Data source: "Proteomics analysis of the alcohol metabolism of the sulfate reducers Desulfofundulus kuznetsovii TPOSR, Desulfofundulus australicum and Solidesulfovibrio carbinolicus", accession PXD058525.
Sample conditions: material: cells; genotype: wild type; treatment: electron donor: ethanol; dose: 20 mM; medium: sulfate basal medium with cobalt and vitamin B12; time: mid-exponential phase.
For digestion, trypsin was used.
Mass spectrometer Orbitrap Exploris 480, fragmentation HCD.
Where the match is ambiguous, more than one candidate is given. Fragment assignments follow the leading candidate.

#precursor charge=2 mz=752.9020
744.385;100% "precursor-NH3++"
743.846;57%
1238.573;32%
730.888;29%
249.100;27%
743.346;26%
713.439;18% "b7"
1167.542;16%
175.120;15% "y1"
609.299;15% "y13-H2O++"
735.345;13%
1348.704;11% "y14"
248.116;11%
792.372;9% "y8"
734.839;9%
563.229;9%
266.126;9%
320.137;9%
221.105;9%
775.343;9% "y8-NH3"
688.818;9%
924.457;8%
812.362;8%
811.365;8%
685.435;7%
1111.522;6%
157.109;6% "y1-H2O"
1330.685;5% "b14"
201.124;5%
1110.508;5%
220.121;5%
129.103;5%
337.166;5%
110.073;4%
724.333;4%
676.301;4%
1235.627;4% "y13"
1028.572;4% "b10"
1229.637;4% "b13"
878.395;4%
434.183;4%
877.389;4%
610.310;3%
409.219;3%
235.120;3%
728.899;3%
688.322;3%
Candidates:
1. RLGATTIPMSGGSTR (probable)
Formula: C61H109N21O21S
Calculated mass: 1503.7828 Da
Precursor error: +4.4 ppm
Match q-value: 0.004
Protein: Phenylacetate-coenzyme A ligase (C3Y92_11740, A0A4P6HLJ0)
Protein positions: 150-164
Termini: one end was not made by the enzyme
Order taken from the database: G3-I7, P8-S10, G11-S13